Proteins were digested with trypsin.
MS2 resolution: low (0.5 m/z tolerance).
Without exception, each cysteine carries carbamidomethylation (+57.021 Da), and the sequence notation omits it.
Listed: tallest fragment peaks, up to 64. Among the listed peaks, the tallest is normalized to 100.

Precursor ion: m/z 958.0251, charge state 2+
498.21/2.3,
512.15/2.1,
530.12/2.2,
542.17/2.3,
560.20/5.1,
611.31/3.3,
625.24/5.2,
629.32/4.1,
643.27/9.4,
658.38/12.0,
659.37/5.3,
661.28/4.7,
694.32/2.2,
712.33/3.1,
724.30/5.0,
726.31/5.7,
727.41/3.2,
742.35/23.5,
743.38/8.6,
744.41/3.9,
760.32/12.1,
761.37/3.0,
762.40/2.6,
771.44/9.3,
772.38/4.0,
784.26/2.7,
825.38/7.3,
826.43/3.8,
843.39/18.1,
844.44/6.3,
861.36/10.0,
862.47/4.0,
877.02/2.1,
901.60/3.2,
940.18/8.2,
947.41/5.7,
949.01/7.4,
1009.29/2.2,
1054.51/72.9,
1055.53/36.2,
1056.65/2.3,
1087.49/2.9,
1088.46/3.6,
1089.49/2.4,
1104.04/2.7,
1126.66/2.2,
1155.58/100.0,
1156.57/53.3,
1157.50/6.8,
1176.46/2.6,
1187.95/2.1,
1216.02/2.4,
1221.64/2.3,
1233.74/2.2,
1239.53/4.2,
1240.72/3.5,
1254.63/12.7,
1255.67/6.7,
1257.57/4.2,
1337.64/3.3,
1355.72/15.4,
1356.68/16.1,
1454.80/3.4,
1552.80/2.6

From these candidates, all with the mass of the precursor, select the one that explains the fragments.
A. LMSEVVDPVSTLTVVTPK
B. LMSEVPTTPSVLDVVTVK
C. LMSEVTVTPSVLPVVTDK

Answer: C (LMSEVTVTPSVLPVVTDK). Matched b and y ions stand at 6 for A, 7 for B and 14 for C.

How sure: 99%
Fragment annotation: 1155.58: y11, 1054.51: y10, 1156.57: y11 13C, 1055.53: y10 13C, 742.35: b7-H2O, 843.39: b8-H2O, 1356.68: y13 13C, 1355.72: y13, 1254.63: y12, 760.32: b7, 658.38: y6, 861.36: b8, 643.27: b6-H2O, 771.44: y7, 743.38: b7-H2O 13C, 949.01: precursor-H2O(2+), 1255.67: y12 13C, 844.44: b8-H2O 13C, 659.37: y6 13C, 560.20: b5, 661.28: b6, 1257.57: b12, 1239.53: b12-H2O, 862.47: b8 13C, 772.38: y7 13C, 1240.72: b12-H2O 13C, 1454.80: y14, 901.60: y17(2+), 761.37: b7 13C, 1552.80: b15, 542.17: b5-H2O